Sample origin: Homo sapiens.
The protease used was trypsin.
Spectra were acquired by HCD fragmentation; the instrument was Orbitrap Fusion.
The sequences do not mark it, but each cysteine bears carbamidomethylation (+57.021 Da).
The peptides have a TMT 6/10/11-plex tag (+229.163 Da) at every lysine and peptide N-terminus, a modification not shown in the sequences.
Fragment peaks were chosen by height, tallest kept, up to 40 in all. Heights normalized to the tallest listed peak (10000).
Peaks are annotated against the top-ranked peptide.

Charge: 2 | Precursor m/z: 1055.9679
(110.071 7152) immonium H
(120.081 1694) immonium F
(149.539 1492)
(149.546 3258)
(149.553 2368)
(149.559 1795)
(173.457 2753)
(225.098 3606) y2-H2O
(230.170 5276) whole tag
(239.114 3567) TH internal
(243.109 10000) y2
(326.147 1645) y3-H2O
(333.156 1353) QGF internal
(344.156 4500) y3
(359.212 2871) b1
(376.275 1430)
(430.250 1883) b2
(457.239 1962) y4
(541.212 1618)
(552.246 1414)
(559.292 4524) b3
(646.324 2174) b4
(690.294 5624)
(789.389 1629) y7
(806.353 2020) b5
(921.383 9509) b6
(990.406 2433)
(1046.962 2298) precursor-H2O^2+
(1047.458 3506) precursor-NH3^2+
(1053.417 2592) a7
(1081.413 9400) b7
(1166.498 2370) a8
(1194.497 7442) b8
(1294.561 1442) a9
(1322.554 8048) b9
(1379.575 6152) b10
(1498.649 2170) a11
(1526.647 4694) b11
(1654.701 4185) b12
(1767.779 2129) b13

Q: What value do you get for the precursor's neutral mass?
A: 2109.921 Da [(m/z − 1.00728) × 2].

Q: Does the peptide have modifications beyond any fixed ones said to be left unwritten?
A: No, none.

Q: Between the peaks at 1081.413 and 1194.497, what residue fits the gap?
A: Gap of 113.084 observed, consistent with residue mass 113.084 for leucine or isoleucine (L/I).

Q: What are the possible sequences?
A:
1) EAESCDCLQGFQLTHS (0.99)

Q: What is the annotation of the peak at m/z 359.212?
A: The m/z 359.212 peak is b1, meaning the first residue (E), charge 1+.

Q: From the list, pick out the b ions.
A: b1, b2, b3, b4, b5, b6, b7, b8, b9, b10, b11, b12 and b13.

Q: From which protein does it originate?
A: Tubulin beta-4A chain (TUBB4A, P04350), residues 123 to 138 (other genes whose proteins hold it: 4).